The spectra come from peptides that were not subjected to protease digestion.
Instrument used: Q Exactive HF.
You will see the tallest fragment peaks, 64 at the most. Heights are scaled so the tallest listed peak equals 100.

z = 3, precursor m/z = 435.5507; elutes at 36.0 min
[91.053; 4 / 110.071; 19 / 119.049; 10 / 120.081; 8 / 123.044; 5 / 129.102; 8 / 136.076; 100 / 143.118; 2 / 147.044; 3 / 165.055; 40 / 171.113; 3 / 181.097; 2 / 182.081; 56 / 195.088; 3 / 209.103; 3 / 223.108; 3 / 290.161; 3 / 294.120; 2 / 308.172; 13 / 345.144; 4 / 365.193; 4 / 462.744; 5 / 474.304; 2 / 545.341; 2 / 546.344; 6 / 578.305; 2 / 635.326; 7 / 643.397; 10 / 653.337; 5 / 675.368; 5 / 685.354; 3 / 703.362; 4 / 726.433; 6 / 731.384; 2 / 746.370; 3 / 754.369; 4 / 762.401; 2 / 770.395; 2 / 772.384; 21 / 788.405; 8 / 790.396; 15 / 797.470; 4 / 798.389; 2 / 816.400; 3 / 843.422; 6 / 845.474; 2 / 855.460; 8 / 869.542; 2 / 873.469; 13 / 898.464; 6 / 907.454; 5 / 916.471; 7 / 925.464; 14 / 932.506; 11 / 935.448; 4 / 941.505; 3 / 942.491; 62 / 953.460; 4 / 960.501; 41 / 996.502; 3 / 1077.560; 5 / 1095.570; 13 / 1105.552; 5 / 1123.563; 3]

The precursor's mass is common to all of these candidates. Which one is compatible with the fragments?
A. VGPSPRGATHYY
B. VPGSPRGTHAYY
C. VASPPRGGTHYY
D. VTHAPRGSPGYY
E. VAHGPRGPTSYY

E
Matched fragment ions of the b and y series: 4 for A, 4 for B, 5 for C, 4 for D and 9 for E.

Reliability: very strong, 99%
Peak identities: 136.076 [Y immonium], 942.491 [b10-H2O], 182.081 [y1], 960.501 [b10], 110.071 [H immonium], 308.172 [b3], 1095.570 [a11], 873.469 [b9], 932.506 [a10], 855.460 [b9-H2O], 675.368 [b7], 1105.552 [b11-H2O], 345.144 [y2], 365.193 [b4], 1123.563 [b11], 209.103 [int. AH], 290.161 [b3-H2O], 171.113 [b2], 195.088 [int. HG], 143.118 [a2], 845.474 [a9]